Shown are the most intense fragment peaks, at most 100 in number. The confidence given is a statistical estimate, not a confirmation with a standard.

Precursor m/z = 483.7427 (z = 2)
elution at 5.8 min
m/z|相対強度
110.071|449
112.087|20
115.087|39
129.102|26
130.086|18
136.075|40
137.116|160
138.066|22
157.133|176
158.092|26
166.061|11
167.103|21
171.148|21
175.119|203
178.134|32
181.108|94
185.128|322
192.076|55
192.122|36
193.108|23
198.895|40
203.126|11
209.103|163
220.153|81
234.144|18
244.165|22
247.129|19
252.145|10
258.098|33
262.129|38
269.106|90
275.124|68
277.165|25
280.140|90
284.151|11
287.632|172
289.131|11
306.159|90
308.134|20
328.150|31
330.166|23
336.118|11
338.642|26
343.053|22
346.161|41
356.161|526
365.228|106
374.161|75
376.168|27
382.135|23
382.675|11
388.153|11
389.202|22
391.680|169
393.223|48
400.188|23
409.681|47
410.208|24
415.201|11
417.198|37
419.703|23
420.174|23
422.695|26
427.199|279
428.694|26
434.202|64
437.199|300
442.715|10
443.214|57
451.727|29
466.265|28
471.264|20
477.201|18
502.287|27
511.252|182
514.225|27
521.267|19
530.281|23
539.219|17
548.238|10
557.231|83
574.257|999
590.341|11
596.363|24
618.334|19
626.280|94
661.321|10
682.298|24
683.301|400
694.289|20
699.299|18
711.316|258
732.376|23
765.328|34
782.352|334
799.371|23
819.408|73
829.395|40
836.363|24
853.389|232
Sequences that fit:
#1 IAAHHMMR: 99%
Modified residues: none
Formula: C40H67N15O9S2
Theoretical neutral mass: 965.4688 Da
Intensity explained: 69%
Bond coverage: 7 of 7
Neutral mass: 965.471 Da
Peak annotations: 175.119: y1; 306.159: y2; 437.199: y3; 574.257: y4; 287.632: y4²⁺; 711.316: y5; 356.161: y5²⁺; 782.352: y6; 391.680: y6²⁺; 853.389: y7; 427.199: y7²⁺; 185.128: b2; 393.223: b4; 530.281: b5; 661.321: b6; 158.092: y1-NH3; 289.131: y2-NH3; 420.174: y3-NH3; 557.231: y4-NH3; 694.289: y5-NH3; 765.328: y6-NH3; 836.363: y7-NH3; 157.133: a2; 365.228: a4; 502.287: a5; 181.108: internal AH-CO; 209.103: internal AH; 247.129: internal HH-CO; 269.106: internal HM; 275.124: internal HH; 280.140: internal AAH; 346.161: internal AHH; 417.198: internal AAHH; 477.201: internal AHHM; 110.071: immonium H; 112.087: immonium R-NH3

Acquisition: Species sampled: Homo sapiens. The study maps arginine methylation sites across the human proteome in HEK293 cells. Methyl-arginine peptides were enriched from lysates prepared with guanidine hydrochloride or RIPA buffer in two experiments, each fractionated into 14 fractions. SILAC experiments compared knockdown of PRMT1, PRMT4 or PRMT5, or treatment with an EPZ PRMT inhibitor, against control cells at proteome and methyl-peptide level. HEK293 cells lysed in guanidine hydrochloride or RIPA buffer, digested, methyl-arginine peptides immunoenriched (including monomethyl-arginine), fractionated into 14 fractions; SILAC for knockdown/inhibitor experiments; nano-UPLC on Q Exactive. Conditions of this sample: strain: HEK293; material: cells; extract: total proteome; method: SILAC labelling; fraction: 02. Proteins were cut into peptides with trypsin. Frag. method: HCD.